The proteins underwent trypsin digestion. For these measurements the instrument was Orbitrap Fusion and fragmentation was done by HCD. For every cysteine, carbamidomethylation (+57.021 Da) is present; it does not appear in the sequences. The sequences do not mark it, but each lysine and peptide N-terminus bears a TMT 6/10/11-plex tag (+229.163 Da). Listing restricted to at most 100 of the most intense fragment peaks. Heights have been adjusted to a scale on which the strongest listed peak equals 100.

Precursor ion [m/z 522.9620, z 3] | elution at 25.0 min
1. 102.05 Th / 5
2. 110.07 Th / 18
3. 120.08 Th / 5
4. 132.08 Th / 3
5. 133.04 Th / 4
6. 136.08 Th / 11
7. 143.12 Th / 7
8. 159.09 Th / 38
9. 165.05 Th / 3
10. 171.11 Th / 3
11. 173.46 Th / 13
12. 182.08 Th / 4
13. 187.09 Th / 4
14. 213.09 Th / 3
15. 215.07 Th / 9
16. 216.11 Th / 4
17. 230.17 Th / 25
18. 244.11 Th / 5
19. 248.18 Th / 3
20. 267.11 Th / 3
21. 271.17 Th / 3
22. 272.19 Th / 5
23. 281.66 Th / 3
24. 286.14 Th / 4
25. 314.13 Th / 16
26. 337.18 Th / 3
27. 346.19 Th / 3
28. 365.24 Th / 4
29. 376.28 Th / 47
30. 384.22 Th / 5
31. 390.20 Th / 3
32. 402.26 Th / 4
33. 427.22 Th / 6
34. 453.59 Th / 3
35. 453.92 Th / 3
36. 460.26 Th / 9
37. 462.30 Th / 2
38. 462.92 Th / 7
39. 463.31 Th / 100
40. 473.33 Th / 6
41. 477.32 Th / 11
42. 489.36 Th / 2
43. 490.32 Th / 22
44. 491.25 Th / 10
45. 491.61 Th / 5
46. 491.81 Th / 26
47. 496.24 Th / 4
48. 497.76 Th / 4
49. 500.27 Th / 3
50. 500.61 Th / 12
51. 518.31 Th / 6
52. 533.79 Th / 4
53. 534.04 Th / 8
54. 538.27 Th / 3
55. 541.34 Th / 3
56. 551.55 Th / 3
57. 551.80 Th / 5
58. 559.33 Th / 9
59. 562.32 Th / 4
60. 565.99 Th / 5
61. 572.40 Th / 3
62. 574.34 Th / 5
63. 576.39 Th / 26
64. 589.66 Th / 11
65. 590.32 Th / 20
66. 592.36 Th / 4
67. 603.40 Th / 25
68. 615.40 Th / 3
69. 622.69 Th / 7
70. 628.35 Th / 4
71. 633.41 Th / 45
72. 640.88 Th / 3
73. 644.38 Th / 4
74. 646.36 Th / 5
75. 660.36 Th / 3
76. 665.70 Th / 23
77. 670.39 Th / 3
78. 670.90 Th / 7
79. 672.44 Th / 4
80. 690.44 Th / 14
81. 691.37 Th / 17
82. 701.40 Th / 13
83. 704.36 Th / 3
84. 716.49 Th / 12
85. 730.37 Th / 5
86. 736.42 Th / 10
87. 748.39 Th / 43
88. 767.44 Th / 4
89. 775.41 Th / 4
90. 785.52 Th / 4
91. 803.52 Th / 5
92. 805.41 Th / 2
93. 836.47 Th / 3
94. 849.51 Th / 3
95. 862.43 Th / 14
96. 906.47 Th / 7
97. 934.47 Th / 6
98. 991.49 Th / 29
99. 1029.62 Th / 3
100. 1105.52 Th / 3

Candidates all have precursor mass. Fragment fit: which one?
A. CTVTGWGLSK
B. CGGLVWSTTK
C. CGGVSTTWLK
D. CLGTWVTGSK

The peptide is CTVTGWGLSK (A).

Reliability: high, 99%
Explained peaks: y1+ = 376.28, y2+ = 463.31, y3+ = 576.39, y4+ = 633.41, b1+ = 390.20, b2+ = 491.25, b3+ = 590.32, b4+ = 691.37, b5+ = 748.39, b6+ = 934.47, b7+ = 991.49, y4-H2O+ = 615.40, b5-H2O+ = 730.37, a3+ = 562.32, a6+ = 906.47, internal-GL-CO = 143.12, internal-GL = 171.11, internal-GW-CO = 216.11, internal-GW = 244.11, imm. C(cam) = 133.04, imm. W = 159.09, whole tag = 230.17